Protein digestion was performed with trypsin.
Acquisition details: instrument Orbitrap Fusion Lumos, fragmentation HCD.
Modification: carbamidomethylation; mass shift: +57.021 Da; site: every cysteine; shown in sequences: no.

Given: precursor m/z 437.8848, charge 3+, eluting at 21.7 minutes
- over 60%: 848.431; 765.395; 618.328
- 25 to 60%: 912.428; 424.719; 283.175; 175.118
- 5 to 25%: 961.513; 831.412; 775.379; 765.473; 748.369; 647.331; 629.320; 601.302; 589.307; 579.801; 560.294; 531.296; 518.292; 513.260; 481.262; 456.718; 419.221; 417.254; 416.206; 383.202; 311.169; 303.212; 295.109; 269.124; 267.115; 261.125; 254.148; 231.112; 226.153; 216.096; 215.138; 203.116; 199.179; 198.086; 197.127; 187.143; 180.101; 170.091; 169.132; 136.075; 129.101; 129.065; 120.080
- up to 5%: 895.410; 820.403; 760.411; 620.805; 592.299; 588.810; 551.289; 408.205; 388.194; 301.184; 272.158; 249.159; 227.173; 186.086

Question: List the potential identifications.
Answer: AGGTIM[Oxidation]FSNNKR
Reliability: very high, 99%

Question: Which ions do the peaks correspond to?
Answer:
175.118,y1 +R
303.212,y2 +K
417.254,y3 +N
531.296,y4 +N
618.328,y5 +S
765.395,y6 +F
383.202,y6^2
912.428,y7 +M[Oxidation]
456.718,y7^2
513.260,y8^2 +I
592.299,y10^2 +GT
620.805,y11^2 +G
129.065,b2 +AG
186.086,b3 +G
601.302,y5-NH3
748.369,y6-NH3
848.431,y7-CH4SO
895.410,y7-NH3
424.719,y7-CH4SO^2
961.513,y8-CH4SO
481.262,y8-CH4SO^2
560.294,y10-CH4SO^2
588.810,y11-CH4SO^2
269.124,b4-H2O
187.143,int(TI-CO)
197.127,int(TI-H2O)
198.086,int(GGT-H2O)
215.138,int(TI)
216.096,int(GGT)
254.148,int(GTI-H2O)
261.125,int(IM[Oxidation])
267.115,int(M[Oxidation]F-CO)
272.158,int(GTI)
295.109,int(M[Oxidation]F)
120.080,Imm-F

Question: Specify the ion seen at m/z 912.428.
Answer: At m/z 912.428 the ion is y7, which denotes the last 7 residues (MFSNNKR), charge 1+.

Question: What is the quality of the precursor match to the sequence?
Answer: Calculated m/z: 437.8873; error: -5.7 ppm.